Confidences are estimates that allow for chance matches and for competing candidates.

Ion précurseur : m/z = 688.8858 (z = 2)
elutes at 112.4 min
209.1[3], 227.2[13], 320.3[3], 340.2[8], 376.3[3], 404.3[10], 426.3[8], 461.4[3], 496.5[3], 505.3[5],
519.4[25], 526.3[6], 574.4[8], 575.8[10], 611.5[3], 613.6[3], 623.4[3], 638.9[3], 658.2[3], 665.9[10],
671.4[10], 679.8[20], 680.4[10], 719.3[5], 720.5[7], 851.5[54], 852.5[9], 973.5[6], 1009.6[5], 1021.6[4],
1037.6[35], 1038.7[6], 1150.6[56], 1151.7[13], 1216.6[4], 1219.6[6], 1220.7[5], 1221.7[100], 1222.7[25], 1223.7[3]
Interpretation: (tmtpro)-VGINYWLAH (99%)
Calculated monoisotopic mass: 1375.7573 Da
Error: -0.2 ppm
Bonds covered: 7 of 8
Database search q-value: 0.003
From protein: Alpha-lactalbumin (LALBA, P00711)
Species: Bos taurus
Specificity: one end was not made by the enzyme
Order not shown by the fragments: N4-Y5
Annotation:
y2-18: 209.1
y2: 227.2
y3: 340.2
a1: 376.3
b1: 404.3
b2: 461.4
y4: 526.3
b3: 574.4
b4-17: 671.4
precursor-18^2: 679.8
b5: 851.5
b5 M+1: 852.5
y8: 973.5
a6: 1009.6
b6: 1037.6
b6 M+1: 1038.7
b7: 1150.6
b7 M+1: 1151.7
b8: 1221.7
b8 M+1: 1222.7

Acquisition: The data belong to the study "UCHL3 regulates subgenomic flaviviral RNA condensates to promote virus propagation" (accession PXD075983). Organism: Homo sapiens. Recorded for this sample: strain: HEK293; material: streptavidin pulldown of cell lysate; extract: biotinylated proteins (BASU proximity labelling, streptavidin enrichment); mixed conditions: ZIKV sfRNA-BoxB or control RNA motif, Zika virus or mock infection. Enzyme: trypsin. Acquired on Q Exactive HF with CID. The fragment scans are low resolution (about ±0.5 m/z).